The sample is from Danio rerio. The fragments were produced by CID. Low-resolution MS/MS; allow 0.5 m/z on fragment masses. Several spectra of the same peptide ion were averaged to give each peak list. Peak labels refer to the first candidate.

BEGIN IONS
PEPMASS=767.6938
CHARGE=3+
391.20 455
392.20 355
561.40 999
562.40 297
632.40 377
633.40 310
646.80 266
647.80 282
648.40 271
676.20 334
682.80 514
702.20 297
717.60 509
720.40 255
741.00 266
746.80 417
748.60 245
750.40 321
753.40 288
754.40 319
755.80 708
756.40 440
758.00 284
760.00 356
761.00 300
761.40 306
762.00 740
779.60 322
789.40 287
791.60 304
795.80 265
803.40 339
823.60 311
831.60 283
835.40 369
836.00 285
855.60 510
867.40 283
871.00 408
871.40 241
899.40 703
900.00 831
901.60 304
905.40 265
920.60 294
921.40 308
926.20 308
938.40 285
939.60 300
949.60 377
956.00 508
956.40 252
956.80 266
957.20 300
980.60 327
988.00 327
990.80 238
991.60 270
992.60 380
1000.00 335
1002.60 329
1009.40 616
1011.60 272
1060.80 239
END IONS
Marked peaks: 391.20 y(3); 561.40 y(5); 562.40 y(5)+i; 632.40 y(6); 646.80 y(12)^2; 682.80 y(13)^2; 755.80 y(14)^2; 779.60 y(7); 835.40 b(15)^2; 871.00 b(16)^2; 899.40 b(17)^2; 938.40 b(8); 956.00 b(18)^2; 1009.40 b(9)
Likeliest peptide: QEGDFTLFAPTDEAFAGLSER (0.90)
Intensity explained: 29%; Bonds covered: 8 of 20; Order not fixed by the main ion series: Q1-L7, P10-A14, S19-R21